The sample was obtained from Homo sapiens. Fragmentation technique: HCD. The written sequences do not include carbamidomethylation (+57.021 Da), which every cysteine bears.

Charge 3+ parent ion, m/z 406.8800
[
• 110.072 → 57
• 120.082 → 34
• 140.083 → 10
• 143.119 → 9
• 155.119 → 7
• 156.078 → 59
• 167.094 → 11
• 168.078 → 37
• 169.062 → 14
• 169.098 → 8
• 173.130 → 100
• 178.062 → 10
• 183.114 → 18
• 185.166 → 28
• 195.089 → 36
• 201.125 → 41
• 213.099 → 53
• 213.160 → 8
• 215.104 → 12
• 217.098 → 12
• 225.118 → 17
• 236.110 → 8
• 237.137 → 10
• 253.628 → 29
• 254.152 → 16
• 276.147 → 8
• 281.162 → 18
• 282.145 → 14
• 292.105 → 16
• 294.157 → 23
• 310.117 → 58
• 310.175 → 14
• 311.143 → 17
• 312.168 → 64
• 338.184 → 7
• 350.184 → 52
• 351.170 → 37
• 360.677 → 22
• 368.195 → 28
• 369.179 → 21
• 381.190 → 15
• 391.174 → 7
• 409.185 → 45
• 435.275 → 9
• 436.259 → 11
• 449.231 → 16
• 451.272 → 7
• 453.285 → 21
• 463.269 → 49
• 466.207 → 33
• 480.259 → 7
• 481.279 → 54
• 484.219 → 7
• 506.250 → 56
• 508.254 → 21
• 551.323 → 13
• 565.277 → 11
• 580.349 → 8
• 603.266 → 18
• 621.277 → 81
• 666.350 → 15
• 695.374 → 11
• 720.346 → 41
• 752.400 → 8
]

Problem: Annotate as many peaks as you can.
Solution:
ion	m/z
immonium H	110.072
y(1)	156.078
b(2)-H2O	168.078
b(2)-NH3	169.062
internal LS-CO	173.130
internal LS-H2O	183.114
internal LV-CO	185.166
y(2)-H2O	195.089
internal LS	201.125
y(2)	213.099
internal LV	213.160
internal VN[Deamidated]	215.104
y(4)²⁺	225.118
internal HV	237.137
y(5)²⁺	253.628
b(3)-H2O	281.162
b(3)-NH3	282.145
y(3)-H2O	294.157
internal N[Deamidated]GH	310.117
y(6)²⁺	311.143
y(3)	312.168
y(7)²⁺	360.677
b(4)-H2O	368.195
b(4)-NH3	369.179
internal VN[Deamidated]GH	409.185
y(4)	449.231
b(5)-H2O	481.279
y(5)	506.250
b(6)-H2O	580.349
y(6)	621.277
b(7)-H2O	695.374
y(7)	720.346
b(8)-H2O	752.400

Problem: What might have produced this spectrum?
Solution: QGLSLVN[Deamidated]GHVGH
Certainty: very high
Other contenders: none found